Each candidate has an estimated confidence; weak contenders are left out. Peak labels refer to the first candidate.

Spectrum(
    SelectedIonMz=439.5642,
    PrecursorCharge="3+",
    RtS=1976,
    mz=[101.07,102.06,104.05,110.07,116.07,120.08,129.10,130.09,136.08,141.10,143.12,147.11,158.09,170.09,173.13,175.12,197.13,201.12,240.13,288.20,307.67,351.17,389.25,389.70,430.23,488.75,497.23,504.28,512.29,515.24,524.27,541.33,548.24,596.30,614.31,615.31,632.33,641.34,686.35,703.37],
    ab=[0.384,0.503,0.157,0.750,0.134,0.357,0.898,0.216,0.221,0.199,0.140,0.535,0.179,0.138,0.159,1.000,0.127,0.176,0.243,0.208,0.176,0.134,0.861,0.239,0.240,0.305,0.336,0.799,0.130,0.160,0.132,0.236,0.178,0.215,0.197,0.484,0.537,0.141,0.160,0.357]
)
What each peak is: 101.07 Q immonium, 102.06 a1, 158.09 y1-NH3, 175.12 y1, 240.13 b2-H2O, 288.20 y2, 389.25 y3, 497.23 b4-H2O, 504.28 y4, 515.24 b4, 596.30 b5-H2O, 614.31 b5, 615.31 y5-NH3, 632.33 y5, 686.35 y6-NH3, 703.37 y6
Call: EKQEVAQDTLR, almost certain
Chemical formula: C54H93N17O21
Precursor mass error: -1.8 ppm
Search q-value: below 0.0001
From protein: Torsin-1A-interacting protein 2 (Tor1aip2, Q8BYU6)
Species: Mus musculus

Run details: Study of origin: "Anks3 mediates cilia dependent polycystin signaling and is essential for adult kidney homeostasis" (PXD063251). Sample: Mus musculus. The sample: strain: Pkd1 flox/flox; Pax8rtTA; TetOCre; material: primary kidney cell culture; extract: anti-Anks3 immunoprecipitate, 75 kDa gel band. Proteolytic enzyme: trypsin. Which instrument? Q Exactive Plus.